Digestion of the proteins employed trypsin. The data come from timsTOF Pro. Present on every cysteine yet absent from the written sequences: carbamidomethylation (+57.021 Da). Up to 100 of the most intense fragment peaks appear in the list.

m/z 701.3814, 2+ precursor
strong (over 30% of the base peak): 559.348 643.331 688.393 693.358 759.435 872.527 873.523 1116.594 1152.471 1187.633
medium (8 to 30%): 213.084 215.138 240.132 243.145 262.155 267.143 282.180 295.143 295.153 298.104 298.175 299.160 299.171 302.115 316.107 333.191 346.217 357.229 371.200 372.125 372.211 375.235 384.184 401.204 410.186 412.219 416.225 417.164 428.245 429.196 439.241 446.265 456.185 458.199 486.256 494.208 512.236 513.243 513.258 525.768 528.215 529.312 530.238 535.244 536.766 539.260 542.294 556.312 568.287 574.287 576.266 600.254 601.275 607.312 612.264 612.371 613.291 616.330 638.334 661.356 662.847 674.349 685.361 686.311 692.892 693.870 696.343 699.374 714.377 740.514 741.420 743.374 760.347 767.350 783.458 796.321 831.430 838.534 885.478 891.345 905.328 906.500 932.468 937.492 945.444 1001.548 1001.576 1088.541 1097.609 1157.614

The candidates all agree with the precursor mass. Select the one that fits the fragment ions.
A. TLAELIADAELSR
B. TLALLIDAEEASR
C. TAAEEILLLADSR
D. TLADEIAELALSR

Candidate D.

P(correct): 99%
Fragment matches:
262.16,y2
375.24,y3
446.27,y4
559.35,y5
688.39,y6
759.44,y7
872.53,y8
1001.58,y9
1116.59,y10
1187.63,y11
215.14,b2
401.20,b4
530.24,b5
643.33,b6
714.38,b7
357.23,y3-H2O
741.42,y7-H2O
428.25,y8-NH3++
512.24,b5-H2O
696.34,b7-H2O
429.20,int LADE